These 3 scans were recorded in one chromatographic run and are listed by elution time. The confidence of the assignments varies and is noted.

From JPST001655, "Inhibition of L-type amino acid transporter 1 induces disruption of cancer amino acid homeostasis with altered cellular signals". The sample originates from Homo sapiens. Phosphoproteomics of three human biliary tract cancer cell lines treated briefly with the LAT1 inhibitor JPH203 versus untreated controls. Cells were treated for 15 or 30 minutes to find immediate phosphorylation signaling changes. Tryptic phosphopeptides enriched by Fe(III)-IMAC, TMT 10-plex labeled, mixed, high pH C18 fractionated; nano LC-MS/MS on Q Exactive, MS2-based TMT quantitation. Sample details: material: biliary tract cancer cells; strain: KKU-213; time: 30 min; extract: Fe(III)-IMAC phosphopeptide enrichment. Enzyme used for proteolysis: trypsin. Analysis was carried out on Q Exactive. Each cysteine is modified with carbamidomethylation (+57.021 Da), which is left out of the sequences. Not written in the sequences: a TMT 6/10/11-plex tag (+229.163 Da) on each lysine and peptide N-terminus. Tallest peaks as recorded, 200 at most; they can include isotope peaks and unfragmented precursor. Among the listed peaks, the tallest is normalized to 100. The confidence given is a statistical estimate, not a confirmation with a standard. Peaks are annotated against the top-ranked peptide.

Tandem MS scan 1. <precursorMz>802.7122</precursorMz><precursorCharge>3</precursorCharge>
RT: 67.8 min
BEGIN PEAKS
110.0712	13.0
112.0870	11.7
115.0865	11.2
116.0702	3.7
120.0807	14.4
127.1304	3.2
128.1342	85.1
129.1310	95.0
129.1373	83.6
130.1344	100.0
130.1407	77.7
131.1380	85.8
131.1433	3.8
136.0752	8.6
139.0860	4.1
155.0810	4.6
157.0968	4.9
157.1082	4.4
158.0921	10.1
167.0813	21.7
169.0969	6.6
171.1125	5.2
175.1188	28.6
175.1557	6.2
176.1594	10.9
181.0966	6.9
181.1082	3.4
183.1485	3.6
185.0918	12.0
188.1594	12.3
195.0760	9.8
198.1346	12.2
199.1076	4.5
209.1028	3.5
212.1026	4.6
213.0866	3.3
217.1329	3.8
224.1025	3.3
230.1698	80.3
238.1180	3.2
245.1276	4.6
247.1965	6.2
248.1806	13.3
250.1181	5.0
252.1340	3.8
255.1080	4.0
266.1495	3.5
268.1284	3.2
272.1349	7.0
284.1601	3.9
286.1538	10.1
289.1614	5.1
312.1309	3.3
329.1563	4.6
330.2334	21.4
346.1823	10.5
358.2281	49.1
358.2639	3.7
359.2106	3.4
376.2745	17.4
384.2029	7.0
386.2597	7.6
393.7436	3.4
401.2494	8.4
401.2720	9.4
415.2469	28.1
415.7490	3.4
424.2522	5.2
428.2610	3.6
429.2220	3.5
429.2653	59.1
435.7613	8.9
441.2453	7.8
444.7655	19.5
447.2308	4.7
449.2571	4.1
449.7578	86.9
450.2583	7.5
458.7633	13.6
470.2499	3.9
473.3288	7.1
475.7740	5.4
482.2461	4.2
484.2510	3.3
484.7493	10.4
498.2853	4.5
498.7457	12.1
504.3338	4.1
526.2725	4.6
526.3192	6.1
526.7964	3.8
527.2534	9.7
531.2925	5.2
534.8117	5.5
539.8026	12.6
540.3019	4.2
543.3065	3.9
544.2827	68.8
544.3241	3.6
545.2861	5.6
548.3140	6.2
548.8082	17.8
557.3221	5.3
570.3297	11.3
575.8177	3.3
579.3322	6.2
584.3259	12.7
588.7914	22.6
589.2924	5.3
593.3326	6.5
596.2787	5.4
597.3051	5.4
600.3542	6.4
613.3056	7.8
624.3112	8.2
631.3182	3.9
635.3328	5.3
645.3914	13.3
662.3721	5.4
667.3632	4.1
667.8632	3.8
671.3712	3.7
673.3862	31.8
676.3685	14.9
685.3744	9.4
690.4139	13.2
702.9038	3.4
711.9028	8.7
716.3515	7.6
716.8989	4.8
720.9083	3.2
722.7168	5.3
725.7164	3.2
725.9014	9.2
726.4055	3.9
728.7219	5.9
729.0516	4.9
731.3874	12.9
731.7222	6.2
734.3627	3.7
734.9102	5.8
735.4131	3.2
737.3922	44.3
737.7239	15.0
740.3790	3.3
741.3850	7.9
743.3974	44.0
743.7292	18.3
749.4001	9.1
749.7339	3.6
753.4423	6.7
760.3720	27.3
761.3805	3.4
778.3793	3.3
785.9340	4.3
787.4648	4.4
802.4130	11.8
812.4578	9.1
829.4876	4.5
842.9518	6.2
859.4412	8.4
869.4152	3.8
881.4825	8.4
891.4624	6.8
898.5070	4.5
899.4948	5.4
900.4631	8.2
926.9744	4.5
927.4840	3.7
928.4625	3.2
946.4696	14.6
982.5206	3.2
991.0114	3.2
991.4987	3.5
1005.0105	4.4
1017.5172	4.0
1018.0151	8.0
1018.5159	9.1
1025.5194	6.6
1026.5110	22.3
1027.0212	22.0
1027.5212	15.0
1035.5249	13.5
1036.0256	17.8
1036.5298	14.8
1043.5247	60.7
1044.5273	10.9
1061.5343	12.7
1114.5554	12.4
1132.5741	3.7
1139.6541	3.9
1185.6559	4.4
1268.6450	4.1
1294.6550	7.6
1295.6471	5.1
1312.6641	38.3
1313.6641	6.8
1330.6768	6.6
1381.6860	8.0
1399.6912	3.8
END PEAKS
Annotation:
175.12 y1+
289.16 y2+
346.18 y3+
447.23 y4+
544.28 y5+
358.23 b1+
429.27 b2+
526.32 b3+
673.39 b4+
829.49 b5+
415.25 b5++
498.75 b6++
157.11 y1-H2O+
158.09 y1-NH3+
272.13 y2-NH3+
329.16 y3-NH3+
429.22 y4-H2O+
526.27 y5-H2O+
527.25 y5-NH3+
613.31 y6-H3PO4+
760.37 y7-H3PO4+
859.44 y8-H3PO4+
946.47 y9-H3PO4+
1043.52 y10-H3PO4+
1114.56 y11-H3PO4+
1312.66 y13-H3PO4+
812.46 b5-NH3+
898.51 b6-H3PO4+
449.76 b6-H3PO4++
498.29 b7-H3PO4++
548.81 b8-H3PO4++
588.79 b8-H2O++
584.33 b9-H3PO4++
624.31 b9-H2O++
676.37 b11-H3PO4++
716.35 b11-H2O++
725.90 b12-H3PO4++
330.23 a1+
401.27 a2+
645.39 a4+
157.10 int(PS-CO)
167.08 int(PS-H2O)
169.10 int(AP)
171.11 int(PT-CO)
181.10 int(PT-H2O)
185.09 int(PS)
199.11 int(PT)
217.13 int(PF-CO)
245.13 int(PF)
266.15 int(PSV-H2O)
284.16 int(PSV)
112.09 imm(R-NH3)
120.08 imm(F)
230.17 intact tag
127.13 reporter ion
128.13 reporter ion
129.13 reporter ion
129.14 reporter ion
130.13 reporter ion
130.14 reporter ion
131.14 reporter ion
131.14 reporter ion
415.75 b5++ 13C
450.26 b6-H3PO4++ 13C
545.29 y5+ 13C
589.29 b8-H2O++ 13C
726.41 b12-H3PO4++ 13C
761.38 y7-H3PO4+ 13C
1044.53 y10-H3PO4+ 13C
1313.66 y13-H3PO4+ 13C
Proposed sequence: QAPFRS[Phospho]PTAPSVFS[Phospho]PTGNR
Reliability: 95%
Bond coverage: 11 of 18; Species: Homo sapiens

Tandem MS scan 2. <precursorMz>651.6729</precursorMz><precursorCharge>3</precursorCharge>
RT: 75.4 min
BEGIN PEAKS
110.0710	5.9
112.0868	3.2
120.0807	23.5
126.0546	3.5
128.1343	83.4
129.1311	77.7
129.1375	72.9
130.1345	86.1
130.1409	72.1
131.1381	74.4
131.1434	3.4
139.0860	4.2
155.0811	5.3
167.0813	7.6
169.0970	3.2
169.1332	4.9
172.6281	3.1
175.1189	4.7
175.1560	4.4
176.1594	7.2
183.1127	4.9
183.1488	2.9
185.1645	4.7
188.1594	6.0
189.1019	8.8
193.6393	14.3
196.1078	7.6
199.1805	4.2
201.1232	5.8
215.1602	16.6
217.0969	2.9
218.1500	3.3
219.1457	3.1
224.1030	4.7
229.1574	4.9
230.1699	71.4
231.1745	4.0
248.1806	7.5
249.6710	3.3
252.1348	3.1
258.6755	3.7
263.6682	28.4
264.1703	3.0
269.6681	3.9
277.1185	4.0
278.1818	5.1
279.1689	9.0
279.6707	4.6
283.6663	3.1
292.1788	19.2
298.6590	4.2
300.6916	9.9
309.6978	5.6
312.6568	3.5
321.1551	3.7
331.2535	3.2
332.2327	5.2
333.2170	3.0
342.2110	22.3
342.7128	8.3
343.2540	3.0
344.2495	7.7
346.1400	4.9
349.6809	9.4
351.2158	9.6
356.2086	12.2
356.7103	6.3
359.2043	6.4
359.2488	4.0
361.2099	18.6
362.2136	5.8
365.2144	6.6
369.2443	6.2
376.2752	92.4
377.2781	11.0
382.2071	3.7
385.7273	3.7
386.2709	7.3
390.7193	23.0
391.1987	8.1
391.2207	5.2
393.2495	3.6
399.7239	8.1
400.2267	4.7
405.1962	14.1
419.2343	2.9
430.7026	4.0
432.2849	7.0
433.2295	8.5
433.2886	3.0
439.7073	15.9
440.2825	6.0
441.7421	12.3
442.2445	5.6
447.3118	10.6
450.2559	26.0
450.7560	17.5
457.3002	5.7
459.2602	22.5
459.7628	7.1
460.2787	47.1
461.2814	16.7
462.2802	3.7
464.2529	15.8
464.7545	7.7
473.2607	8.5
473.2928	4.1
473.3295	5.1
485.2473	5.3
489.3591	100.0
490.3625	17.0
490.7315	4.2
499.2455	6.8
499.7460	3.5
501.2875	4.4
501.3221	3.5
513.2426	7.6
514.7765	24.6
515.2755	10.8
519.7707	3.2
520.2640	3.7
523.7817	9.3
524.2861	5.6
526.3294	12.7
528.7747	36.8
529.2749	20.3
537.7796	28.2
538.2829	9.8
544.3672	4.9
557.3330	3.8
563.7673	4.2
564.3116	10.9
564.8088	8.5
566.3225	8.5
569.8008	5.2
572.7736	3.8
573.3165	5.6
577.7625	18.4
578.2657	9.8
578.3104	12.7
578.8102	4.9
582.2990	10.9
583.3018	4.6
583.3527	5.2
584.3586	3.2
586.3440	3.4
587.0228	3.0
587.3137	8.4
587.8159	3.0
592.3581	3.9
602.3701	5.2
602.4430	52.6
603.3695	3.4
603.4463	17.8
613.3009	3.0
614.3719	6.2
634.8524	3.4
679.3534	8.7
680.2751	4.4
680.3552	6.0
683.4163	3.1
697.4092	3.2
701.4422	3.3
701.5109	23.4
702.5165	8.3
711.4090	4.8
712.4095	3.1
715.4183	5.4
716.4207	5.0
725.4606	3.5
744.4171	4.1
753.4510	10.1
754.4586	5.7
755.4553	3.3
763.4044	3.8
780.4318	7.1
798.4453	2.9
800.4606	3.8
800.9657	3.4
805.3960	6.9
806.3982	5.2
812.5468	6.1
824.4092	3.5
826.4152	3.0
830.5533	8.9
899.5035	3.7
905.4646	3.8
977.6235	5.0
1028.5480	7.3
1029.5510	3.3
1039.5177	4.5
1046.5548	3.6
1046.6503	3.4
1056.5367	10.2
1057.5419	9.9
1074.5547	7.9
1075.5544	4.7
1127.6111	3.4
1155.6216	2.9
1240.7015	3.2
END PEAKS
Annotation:
376.28 y1+
489.36 y2+
602.44 y3+
701.51 y4+
830.55 y5+
977.62 y6+
386.27 b1+
193.64 b1++
229.16 b2++
312.66 b3++
405.20 b5++
359.25 y1-NH3+
812.55 y5-H2O+
1046.65 y7-H3PO4+
440.28 b2-NH3+
526.33 b3-H3PO4+
263.67 b3-H3PO4++
583.35 b4-H3PO4+
292.18 b4-H3PO4++
711.41 b5-H3PO4+
356.21 b5-H3PO4++
439.71 b6-H3PO4++
513.24 b7-H3PO4++
577.76 b8-H3PO4++
112.09 imm(R-NH3)
120.08 imm(F)
230.17 intact tag
128.13 reporter ion
129.13 reporter ion
129.14 reporter ion
130.13 reporter ion
130.14 reporter ion
131.14 reporter ion
131.14 reporter ion
231.17 intact tag 13C
264.17 b3-H3PO4++ 13C
356.71 b5-H3PO4++ 13C
377.28 y1+ 13C
490.36 y2+ 13C
578.27 b8-H3PO4++ 13C
584.36 b4-H3PO4+ 13C
603.45 y3+ 13C
702.52 y4+ 13C
712.41 b5-H3PO4+ 13C
Proposed sequence: RAS[Phospho]GQS[Phospho]FEVILK
Reliability: 99%
Bond coverage: 10 of 11; Species: Homo sapiens

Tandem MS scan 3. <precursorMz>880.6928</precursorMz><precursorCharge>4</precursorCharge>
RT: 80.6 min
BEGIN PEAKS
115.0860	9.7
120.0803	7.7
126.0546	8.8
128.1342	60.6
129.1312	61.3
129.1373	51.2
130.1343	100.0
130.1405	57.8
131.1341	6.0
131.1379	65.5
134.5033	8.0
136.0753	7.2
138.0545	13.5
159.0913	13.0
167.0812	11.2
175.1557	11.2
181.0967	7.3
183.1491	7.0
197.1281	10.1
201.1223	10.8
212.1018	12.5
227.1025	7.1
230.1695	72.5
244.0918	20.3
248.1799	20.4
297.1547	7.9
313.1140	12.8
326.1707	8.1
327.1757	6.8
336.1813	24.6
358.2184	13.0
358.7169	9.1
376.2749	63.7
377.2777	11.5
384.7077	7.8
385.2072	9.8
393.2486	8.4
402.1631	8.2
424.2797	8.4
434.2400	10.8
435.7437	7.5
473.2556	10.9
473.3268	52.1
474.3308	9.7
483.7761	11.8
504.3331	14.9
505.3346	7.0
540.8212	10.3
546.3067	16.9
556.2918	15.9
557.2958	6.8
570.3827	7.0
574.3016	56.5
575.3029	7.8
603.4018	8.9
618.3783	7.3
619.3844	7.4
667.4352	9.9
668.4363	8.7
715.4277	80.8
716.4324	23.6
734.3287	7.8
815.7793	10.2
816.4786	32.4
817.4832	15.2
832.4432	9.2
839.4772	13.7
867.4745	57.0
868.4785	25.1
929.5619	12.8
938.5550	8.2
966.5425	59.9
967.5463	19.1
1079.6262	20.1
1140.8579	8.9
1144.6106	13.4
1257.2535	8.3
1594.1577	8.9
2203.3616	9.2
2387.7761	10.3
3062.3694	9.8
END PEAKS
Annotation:
376.27 y1+
504.33 y2+
618.38 y3+
715.43 y4+
358.22 y4++
816.48 y5+
929.56 y6+
473.26 b2+
574.30 b3+
867.47 b6+
966.54 b7+
1079.63 b8+
556.29 b3-H2O+
546.31 a3+
839.48 a6+
938.56 a7+
197.13 int(PV)
212.10 int(PN)
244.09 int(DQ)
393.25 int(PPVV)
230.17 intact tag
128.13 reporter ion
129.13 reporter ion
129.14 reporter ion
130.13 reporter ion
130.14 reporter ion
131.13 reporter ion
131.14 reporter ion
358.72 y4++ 13C
377.28 y1+ 13C
505.33 y2+ 13C
557.30 b3-H2O+ 13C
575.30 b3+ 13C
716.43 y4+ 13C
817.48 y5+ 13C
868.48 b6+ 13C
967.55 b7+ 13C
Proposed sequence: ENTPPVVIS[Phospho]ADQMVNEDSQVQITPNQK
Reliability: 50%
Runners-up: ENTPPVVISADQMVNEDS[Phospho]QVQITPNQK 40%
Species: Homo sapiens